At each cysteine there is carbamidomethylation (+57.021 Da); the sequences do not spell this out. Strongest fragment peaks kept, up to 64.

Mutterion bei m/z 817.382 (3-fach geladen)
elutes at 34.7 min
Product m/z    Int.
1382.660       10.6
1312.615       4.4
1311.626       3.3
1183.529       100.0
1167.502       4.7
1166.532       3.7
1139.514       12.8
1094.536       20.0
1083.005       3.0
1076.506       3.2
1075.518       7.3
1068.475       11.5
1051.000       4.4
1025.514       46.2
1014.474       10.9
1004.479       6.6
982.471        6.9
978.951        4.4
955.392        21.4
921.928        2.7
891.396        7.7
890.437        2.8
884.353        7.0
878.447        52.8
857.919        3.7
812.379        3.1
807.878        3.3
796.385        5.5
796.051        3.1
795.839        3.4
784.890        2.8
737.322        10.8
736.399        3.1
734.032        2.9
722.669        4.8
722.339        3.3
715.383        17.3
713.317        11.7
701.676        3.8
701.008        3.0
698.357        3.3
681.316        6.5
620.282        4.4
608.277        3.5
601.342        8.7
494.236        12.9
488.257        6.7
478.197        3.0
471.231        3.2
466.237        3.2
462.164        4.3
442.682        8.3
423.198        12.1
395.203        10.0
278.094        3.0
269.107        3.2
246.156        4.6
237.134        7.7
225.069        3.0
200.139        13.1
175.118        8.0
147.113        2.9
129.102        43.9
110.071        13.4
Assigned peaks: no assignments
Candidate sequences: unknown
Precursor neutral mass: 2449.124 Da

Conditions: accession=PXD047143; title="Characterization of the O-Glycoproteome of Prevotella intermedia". Organism: Prevotella intermedia ATCC 25611 = DSM 20706. Recorded for this sample: strain: ATCC 25611. The protease used was trypsin. Mass spectrometer used: Orbitrap Fusion Lumos.